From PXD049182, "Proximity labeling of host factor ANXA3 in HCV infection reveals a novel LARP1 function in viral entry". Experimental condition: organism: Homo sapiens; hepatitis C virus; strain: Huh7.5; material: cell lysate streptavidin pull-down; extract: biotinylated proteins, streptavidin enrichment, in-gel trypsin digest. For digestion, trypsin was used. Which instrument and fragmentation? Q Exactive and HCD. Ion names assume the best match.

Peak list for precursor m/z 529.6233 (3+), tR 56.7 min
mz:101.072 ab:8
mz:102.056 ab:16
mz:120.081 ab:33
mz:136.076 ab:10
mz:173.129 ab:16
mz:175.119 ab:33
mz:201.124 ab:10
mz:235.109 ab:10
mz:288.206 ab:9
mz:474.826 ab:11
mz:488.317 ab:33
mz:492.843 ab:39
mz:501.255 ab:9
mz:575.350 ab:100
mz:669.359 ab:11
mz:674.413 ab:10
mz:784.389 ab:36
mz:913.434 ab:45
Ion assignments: E immonium = 102.056, SL-CO internal = 173.129, y1 = 175.119, SL internal = 201.124, y2 = 288.206, y4 = 488.317, y5 = 575.350, b5 = 669.359, y6 = 674.413, b6 = 784.389, b7 = 913.434
Peptide call: (+57.02)-NLRDIDEVSSLLR
Certainty: 40%
Competing matches: NLRD(+57.02)IDEVSSLLR 25%
Too few site-determining ions to place the modification firmly.
Observed mass: 1585.848 Da